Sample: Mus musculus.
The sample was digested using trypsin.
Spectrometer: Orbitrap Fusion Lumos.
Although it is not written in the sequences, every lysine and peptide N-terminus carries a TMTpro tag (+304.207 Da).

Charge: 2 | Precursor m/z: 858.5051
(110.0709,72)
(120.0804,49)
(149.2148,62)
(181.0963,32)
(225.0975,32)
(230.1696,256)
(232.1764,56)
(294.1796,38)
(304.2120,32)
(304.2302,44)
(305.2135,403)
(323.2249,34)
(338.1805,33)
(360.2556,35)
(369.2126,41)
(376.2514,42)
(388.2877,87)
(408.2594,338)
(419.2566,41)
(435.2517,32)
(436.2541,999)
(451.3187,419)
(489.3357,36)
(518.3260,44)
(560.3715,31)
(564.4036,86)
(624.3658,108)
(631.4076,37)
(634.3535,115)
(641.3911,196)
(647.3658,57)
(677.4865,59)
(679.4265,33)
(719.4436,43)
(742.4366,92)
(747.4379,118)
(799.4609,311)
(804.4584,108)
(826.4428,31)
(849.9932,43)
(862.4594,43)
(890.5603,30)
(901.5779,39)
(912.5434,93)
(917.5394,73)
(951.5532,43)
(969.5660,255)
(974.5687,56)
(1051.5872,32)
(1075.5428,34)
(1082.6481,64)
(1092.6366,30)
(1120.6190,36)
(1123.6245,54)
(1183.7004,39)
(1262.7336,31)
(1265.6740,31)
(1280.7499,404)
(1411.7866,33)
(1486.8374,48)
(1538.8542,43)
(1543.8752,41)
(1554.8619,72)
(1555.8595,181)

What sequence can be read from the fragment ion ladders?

The precursor ion (m/z 858.5051, charge 2+) has a neutral mass of 1714.996 Da.

y-ion series, C-terminus onward, starting at 19.018 (water plus a proton):
y1 451.3187: +432.3009 = K(+304.21)
y2 641.3911: +190.0724 = W(+3.99)
y3 742.4366: +101.0455 = T
y4 799.4609: +57.0243 = G
y5 912.5434: +113.0825 = L/I
y6 969.5660: +57.0226 = G
y7 1082.6481: +113.0821 = L/I
y8 1183.7004: +101.0523 = T
y9 1280.7499: +97.0495 = P
MH+ - last y ion: 435.25 = M with the terminal +304.21

b series, N-terminal residue first, counted from a proton (1.007):
b1 436.2541: +435.2468 = M with the terminal +304.21
b3 634.3535: +198.0994 = a gap that could be P + T
b4 747.4379: +113.0844 = L/I
b5 804.4584: +57.0205 = G
b6 917.5394: +113.0810 = L/I
b7 974.5687: +57.0293 = G
b9 1265.6740: +291.1053 = a gap that could be Q + Y
The whole peptide (MH+ - H2O) lies 432.32 above the last b ion, matching K(+304.21)

The peptide comes out as MPTLGLGTW(kyn)K, calculated mass 1714.994 Da. The ladders do not distinguish L from I.

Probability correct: 90%
Peaks accounted for: [(305.2135, "intact tag"), (369.2126, "int(PTLG)"), (408.2594, "a1"), (436.2541, "b1"), (451.3187, "y1"), (624.3658, "y2-NH3"), (634.3535, "b3"), (641.3911, "y2"), (719.4436, "a4"), (742.4366, "y3"), (747.4379, "b4"), (799.4609, "y4"), (804.4584, "b5"), (849.9932, "precursor-NH3(2+)"), (912.5434, "y5"), (917.5394, "b6"), (951.5532, "y6-H2O"), (969.5660, "y6"), (974.5687, "b7"), (1082.6481, "y7"), (1183.7004, "y8"), (1262.7336, "y9-H2O"), (1265.6740, "b9"), (1280.7499, "y9")]